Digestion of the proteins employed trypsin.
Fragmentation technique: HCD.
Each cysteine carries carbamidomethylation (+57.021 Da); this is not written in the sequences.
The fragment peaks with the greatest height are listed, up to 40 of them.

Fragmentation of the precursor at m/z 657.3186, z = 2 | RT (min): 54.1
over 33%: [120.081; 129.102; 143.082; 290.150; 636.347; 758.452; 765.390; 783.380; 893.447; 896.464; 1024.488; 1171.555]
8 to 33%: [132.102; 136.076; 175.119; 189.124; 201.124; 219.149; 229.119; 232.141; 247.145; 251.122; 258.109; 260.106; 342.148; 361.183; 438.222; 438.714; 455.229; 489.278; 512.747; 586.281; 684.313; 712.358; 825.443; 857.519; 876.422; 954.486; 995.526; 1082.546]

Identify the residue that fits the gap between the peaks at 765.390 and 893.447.
Between the peaks lies a gap of 128.057, matching glutamine (Q), for which the residue mass is 128.059.

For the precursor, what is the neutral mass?
1312.623 Da, where the mass equals 2 times (m/z − 1.00728).

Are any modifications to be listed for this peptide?
Yes, as follows: carbamylation on the N-terminus.

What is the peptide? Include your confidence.
(+43.01)-VFMQEFKEGR
Confidence: firm

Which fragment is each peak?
[(120.081, "immonium F"), (143.082, "b1+"), (175.119, "y1+"), (232.141, "y2+"), (258.109, "internal-QE"), (260.106, "internal-MQ"), (290.150, "b2+"), (361.183, "y3+"), (438.222, "y7-H2O++"), (438.714, "y7-NH3++"), (489.278, "y4+"), (512.747, "y8++"), (586.281, "y9++"), (636.347, "y5+"), (765.390, "y6+"), (876.422, "y7-NH3+"), (893.447, "y7+"), (1024.488, "y8+"), (1171.555, "y9+")]

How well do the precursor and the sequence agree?
The error is -0.6 ppm, given a calculated m/z of 657.3190.

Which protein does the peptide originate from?
Actin-related protein 2/3 complex subunit 2 (ARPC2, O15144), residues 180 to 189.

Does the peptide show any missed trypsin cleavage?
1 skipped, after K7.